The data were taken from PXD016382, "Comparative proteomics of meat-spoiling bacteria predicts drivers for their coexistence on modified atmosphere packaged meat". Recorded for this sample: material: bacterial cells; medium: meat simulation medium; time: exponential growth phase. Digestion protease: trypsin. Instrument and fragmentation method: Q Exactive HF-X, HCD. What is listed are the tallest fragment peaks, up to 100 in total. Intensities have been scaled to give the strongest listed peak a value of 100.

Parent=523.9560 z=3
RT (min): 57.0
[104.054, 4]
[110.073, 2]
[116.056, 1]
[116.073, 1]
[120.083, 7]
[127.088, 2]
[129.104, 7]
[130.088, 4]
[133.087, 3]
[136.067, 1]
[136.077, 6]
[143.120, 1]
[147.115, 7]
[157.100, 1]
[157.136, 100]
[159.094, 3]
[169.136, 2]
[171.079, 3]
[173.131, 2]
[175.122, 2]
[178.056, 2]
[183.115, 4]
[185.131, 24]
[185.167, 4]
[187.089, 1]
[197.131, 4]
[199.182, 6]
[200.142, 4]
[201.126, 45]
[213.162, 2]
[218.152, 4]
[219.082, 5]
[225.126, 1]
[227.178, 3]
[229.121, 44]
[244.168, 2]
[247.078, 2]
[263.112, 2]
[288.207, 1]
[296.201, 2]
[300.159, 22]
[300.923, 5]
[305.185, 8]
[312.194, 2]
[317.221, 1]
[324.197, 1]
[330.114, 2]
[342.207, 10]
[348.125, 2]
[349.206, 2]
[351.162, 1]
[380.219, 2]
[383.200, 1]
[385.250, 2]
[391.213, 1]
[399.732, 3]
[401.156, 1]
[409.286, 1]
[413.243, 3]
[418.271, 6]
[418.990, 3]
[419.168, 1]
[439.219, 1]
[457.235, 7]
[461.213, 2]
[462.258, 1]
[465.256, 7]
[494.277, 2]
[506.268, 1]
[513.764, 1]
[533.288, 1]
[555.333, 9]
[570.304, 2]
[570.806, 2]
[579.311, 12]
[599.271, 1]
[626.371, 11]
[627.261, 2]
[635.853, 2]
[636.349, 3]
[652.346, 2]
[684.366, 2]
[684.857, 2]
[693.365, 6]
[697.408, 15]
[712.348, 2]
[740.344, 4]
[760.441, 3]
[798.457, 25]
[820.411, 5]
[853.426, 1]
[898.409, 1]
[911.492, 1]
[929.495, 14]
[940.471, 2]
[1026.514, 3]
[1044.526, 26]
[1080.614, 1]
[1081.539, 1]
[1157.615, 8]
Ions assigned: 147.12 [y(1)]; 218.15 [y(2)]; 305.19 [y(3)]; 418.27 [y(4)]; 555.33 [y(5)]; 626.37 [y(6)]; 697.41 [y(7)]; 349.21 [y(7)^2]; 798.46 [y(8)]; 399.73 [y(8)^2]; 929.50 [y(9)]; 465.26 [y(9)^2]; 1044.53 [y(10)]; 1157.62 [y(11)]; 579.31 [y(11)^2]; 635.85 [y(12)^2]; 693.37 [y(13)^2]; 185.13 [b(2)]; 300.16 [b(3)]; 413.24 [b(4)]; 129.10 [y(1)-H2O]; 130.09 [y(1)-NH3]; 200.14 [y(2)-H2O]; 201.13 [y(2)-NH3]; 911.49 [y(9)-H2O]; 1026.51 [y(10)-H2O]; 513.76 [y(10)-H2O^2]; 570.30 [y(11)-H2O^2]; 684.37 [y(13)-H2O^2]; 684.86 [y(13)-NH3^2]; 157.14 [a(2)]; 385.25 [a(4)]; 199.18 [internal LL-CO]; 219.08 [internal DM-CO]; 227.18 [internal LL]; 229.12 [internal ID]; 247.08 [internal DM]; 330.11 [internal DMT-H2O]; 342.21 [internal IDL]; 348.13 [internal DMT]; 419.17 [internal DMTA]; 457.24 [internal DLLD]; 461.21 [internal LDMT]; 104.05 [M immonium]; 110.07 [H immonium]; 570.81 [y(11)-H2O^2 isotope]; 636.35 [y(12)^2 isotope]
Likeliest peptide: AIDLLDMTAAHLSAK - 99%
Precursor mass error: +14.6 ppm | Intensity explained: 81%